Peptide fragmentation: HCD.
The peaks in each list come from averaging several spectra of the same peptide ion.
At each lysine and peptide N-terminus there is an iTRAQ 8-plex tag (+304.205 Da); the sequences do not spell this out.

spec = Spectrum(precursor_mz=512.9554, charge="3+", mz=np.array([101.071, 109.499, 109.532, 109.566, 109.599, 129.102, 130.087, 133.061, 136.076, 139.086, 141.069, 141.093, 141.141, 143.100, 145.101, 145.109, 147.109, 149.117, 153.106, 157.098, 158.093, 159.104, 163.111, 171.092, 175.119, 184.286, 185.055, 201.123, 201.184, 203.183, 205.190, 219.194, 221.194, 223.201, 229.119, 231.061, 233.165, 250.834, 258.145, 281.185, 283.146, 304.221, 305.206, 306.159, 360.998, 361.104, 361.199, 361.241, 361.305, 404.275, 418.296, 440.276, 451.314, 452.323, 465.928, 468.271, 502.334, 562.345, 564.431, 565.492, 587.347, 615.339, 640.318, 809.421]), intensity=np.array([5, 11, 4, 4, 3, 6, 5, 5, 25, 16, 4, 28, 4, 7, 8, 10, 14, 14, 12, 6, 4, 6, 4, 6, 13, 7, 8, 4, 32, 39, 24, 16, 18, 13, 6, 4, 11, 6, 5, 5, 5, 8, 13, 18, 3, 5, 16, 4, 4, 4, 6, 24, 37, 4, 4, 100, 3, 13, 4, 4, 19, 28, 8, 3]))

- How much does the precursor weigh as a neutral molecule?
  The calculation (m/z − 1.00728) × 3 returns 1535.844 Da.

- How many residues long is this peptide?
  Residues: 7.

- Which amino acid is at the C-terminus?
  K (lysine).

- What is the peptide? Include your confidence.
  {"YFLDDQK": "very high"}

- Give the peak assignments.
  101.07 Q immonium; 136.08 Y immonium; 440.28 a1; 451.31 y1; 452.32 y1 isotope; 468.27 b1; 562.35 y2-NH3; 587.35 a2; 615.34 b2; 809.42 y4

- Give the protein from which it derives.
  Trifunctional UDP-glucose 4,6-dehydratase/UDP-4-keto-6-deoxy-D-glucose 3,5-epimerase/UDP-4-keto-L-rhamnose-reductase RHM1 (RHM1, Q9SYM5), residues 290 to 296; the same sequence is also encoded elsewhere (other genes: 2).

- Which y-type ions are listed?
  y1 and y4.